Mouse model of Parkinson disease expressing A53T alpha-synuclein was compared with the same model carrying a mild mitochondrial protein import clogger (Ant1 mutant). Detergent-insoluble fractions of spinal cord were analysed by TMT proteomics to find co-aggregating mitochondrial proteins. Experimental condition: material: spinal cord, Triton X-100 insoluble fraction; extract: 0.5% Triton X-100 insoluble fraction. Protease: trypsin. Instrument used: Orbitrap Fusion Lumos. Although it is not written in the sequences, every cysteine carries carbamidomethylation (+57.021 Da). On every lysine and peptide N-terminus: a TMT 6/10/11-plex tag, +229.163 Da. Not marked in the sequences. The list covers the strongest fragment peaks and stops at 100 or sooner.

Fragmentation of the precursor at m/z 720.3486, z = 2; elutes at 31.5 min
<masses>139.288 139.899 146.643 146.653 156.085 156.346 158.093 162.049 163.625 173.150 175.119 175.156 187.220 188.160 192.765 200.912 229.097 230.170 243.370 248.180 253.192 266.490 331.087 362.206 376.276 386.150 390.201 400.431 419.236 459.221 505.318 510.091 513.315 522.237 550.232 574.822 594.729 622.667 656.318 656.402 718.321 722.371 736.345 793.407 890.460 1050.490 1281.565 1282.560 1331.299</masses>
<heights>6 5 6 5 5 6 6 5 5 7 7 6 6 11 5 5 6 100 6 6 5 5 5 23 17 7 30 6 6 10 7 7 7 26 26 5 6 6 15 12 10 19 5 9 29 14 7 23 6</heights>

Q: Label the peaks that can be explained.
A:
- 230.170: whole tag
- 390.201: b1
- 890.460: y6
- 550.232: b2
- 522.237: a2
- 362.206: a1
- 722.371: y4
- 376.276: y1
- 1050.490: y7
- 718.321: b4
- 793.407: y5
- 386.150: internal-CPAG
- 505.318: y2

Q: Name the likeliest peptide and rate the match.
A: {"CCPAGCEK": 0.99}

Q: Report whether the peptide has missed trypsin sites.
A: No site was missed.

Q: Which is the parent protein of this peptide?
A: Metallothionein-3 (Mt3, P28184), residues 37 to 44.

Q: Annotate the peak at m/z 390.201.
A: m/z 390.201: b1, the first residue (C), charge 1+.